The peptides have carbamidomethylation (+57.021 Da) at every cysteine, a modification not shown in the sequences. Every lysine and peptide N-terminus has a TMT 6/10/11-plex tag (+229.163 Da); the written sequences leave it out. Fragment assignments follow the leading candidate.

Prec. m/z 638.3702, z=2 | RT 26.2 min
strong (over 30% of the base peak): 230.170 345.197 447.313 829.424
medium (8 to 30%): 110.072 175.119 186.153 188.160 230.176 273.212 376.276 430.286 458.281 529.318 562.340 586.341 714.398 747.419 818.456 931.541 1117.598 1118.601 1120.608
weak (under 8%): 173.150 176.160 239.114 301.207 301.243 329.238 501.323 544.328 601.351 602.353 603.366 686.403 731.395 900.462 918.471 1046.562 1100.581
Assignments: 376.276 (y1); 447.313 (y2); 562.340 (y3); 747.419 (y5); 818.456 (y6); 931.541 (y7); 345.197 (b1); 458.281 (b2); 529.318 (b3); 586.341 (b4); 714.398 (b5); 829.424 (b6); 900.462 (b7); 544.328 (y3-H2O); 430.286 (a2); 501.323 (a3); 686.403 (a5); 230.170 (tag ion)
Proposed sequence: DLAGQDAK
Probability correct: 99%
Also possible: none
Mods: only the fixed ones
Molecular formula: C49[13C]8H96N12[15N]2O18
Calculated mass: 1274.7236 Da
Cleavages seen: 7 of 7
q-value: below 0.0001
Taxon: Homo sapiens
Observed mass: 1274.726 Da
Order taken from the database: none

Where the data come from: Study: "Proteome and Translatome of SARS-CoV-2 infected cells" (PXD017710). Sample: Homo sapiens. Recorded for this sample: run type: fraction series; material: cells; fraction: 3. The protein sample was treated with trypsin for digestion. These are HCD spectra acquired on Q Exactive HF.